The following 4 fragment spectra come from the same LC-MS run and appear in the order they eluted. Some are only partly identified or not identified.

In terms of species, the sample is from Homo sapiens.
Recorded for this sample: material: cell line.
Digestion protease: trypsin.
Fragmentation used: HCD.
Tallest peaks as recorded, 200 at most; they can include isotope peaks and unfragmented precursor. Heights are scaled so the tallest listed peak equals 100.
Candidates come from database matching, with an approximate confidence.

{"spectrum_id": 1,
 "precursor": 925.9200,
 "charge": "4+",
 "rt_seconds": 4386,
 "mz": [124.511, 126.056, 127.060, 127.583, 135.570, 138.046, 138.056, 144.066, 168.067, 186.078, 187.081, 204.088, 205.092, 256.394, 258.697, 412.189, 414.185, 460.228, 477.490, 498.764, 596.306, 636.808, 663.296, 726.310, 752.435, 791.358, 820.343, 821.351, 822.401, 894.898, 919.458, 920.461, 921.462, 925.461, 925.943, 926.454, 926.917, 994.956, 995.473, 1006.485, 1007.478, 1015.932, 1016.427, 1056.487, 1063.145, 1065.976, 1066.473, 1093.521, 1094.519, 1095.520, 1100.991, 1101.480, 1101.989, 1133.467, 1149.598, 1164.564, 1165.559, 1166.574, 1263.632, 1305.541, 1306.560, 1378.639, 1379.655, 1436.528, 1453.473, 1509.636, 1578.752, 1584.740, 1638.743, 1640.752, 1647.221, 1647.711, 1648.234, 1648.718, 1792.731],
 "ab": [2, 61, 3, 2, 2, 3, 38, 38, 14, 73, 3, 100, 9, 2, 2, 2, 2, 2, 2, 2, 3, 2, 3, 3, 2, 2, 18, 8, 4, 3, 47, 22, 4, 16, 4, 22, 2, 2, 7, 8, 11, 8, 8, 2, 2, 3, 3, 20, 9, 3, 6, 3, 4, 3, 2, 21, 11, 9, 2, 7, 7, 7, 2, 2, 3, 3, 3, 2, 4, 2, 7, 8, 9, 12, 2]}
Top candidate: LHREFHHGPDPTDTAPGEQAQDVASSPPESSFQK at M+1
Confidence: 0.35
Could also be: LHREFHHGPDPTDTAPGEQAQ(deam)DVASSPPESSFQK (prob. 0.30); LHREFHHGPDPTDTAPGEQ(deam)AQDVASSPPESSFQK (prob. 0.20)
Measured neutral mass: 3699.651 Da (M+1 peak)
Identified fragments (best match):
| m/z | ion |
|---|---|
| 460.228 | y8^2+ |
| 596.306 | y5 |
| 822.401 | y7 |
| 919.458 | y8 |
| 920.461 | y8 isotope |
| 921.462 | y8 2nd isotope |
| 994.956 | y19^2+ |
| 1006.485 | y9 |
| 1093.521 | y10 |
| 1094.519 | y10 isotope |
| 1095.520 | y10 2nd isotope |
| 1164.564 | y11 |
| 1165.559 | y11 isotope |
| 1263.632 | y12 |
| 1378.639 | y13 |
| 1638.743 | y31-NH3^2+ |
| 1640.752 | b14 |
| 1647.221 | y31^2+ |
| 1647.711 | y31^2+ isotope |

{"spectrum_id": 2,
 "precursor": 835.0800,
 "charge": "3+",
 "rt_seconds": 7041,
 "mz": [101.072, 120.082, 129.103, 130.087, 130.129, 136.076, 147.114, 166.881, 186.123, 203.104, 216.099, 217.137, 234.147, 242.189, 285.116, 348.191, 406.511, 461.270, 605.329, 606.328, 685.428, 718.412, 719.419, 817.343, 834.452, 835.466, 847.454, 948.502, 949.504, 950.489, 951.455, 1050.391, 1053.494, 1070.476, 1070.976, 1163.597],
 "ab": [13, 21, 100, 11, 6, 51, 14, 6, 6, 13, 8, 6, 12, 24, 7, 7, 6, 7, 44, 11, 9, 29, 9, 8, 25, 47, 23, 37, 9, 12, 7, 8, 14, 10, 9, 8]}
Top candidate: LKPFFEGMSQSSSQTEIGSLNSK at M+1
Confidence: 0.55
Could also be: LKPFFEGMSQ(deam)SSSQTEIGSLNSK (prob. 0.30)
Measured neutral mass: 2502.218 Da (M+1 peak)
Identified fragments (best match):
| m/z | ion |
|---|---|
| 101.072 | Q immonium |
| 120.082 | F immonium |
| 129.103 | y1-H2O |
| 130.087 | y1-NH3 |
| 147.114 | y1 |
| 216.099 | internal SQ |
| 234.147 | y2 |
| 242.189 | b2 |
| 348.191 | y3 |
| 461.270 | y4 |
| 605.329 | y6 |
| 606.328 | y6 isotope |
| 718.412 | y7 |
| 719.419 | y7 isotope |
| 847.454 | y8 |
| 948.502 | y9 |
| 949.504 | y9 isotope |
| 950.489 | b8 |
| 1163.597 | y11 |

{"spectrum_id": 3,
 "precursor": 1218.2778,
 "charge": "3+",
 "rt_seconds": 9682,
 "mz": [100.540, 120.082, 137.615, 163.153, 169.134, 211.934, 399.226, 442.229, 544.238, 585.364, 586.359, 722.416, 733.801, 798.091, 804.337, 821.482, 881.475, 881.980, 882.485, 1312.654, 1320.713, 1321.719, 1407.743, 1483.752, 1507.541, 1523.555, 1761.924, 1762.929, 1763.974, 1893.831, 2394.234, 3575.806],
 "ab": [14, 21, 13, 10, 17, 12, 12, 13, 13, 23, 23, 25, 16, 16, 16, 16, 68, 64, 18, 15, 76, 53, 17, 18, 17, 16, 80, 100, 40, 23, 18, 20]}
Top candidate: GAGFNQNN(deam)GAGSENFGLGVVPVSASPSSVEVHPVLEK
Confidence: 0.40
Could also be: GAGFN(deam)QNNGAGSENFGLGVVPVSASPSSVEVHPVLEK (prob. 0.05)
The doubt is over which residue is modified.
Measured neutral mass: 3651.812 Da
Identified fragments (best match):
| m/z | ion |
|---|---|
| 120.082 | F immonium |
| 442.229 | internal PVSAS |
| 585.364 | y5 |
| 722.416 | y6 |
| 804.337 | b8 |
| 821.482 | y7 |
| 881.475 | y17^2+ |
| 881.980 | y17^2+ isotope |
| 882.485 | y17^2+ 2nd isotope |
| 1320.713 | y12 |
| 1321.719 | y12 isotope |
| 1407.743 | y13 |
| 1761.924 | y17 |
| 1762.929 | y17 isotope |

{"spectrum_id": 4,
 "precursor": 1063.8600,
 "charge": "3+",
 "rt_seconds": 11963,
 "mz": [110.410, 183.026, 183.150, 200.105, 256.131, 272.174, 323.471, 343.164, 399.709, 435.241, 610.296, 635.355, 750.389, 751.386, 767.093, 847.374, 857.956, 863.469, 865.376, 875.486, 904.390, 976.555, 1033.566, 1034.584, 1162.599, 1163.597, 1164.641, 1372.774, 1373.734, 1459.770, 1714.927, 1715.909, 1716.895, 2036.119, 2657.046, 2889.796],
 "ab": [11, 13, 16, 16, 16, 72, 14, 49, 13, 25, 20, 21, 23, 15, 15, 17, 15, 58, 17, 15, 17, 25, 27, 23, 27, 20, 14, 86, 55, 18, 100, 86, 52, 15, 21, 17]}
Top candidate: TTC(cam)SSGSALGPGAGAAQPSASPLEGLLDLSYPR at M+1
Confidence: 0.85
Intensity explained: 62%
Measured neutral mass: 3188.558 Da (M+1 peak)
Identified fragments:
| m/z | ion |
|---|---|
| 200.105 | internal AQ |
| 256.131 | internal PSA |
| 272.174 | y2 |
| 343.164 | internal PSAS |
| 435.241 | y3 |
| 635.355 | y5 |
| 750.389 | y6 |
| 751.386 | y6 isotope |
| 847.374 | b9-H2O |
| 857.956 | y16^2+ |
| 863.469 | y7 |
| 865.376 | b9 |
| 904.390 | b10-H2O |
| 976.555 | y8 |
| 1033.566 | y9 |
| 1162.599 | y10 |
| 1163.597 | y10 isotope |
| 1372.774 | y12 |
| 1459.770 | y13 |
| 1714.927 | y16 |